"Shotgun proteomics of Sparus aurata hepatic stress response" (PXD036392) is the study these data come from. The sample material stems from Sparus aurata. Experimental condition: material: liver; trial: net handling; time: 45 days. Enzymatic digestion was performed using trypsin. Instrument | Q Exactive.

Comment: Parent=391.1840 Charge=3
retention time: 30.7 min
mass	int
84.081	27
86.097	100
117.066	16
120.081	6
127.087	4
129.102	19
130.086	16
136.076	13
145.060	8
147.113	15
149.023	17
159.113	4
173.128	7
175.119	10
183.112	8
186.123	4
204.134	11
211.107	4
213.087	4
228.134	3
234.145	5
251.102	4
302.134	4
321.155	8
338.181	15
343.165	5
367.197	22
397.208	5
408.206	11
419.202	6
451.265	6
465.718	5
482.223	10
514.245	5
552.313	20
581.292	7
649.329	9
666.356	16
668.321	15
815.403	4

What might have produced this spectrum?
SGPDFRDYSK (confident)

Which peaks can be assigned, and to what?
{"147.113": "y1", "234.145": "y2", "397.208": "y3", "815.403": "y6", "408.206": "y6 2+", "465.718": "y7 2+", "514.245": "y8 2+", "343.165": "y8 3+", "145.060": "b2", "129.102": "y1-H2O", "130.086": "y1-NH3", "117.066": "a2", "419.202": "int. DFR", "84.081": "imm. K-NH3", "120.081": "imm. F", "136.076": "imm. Y"}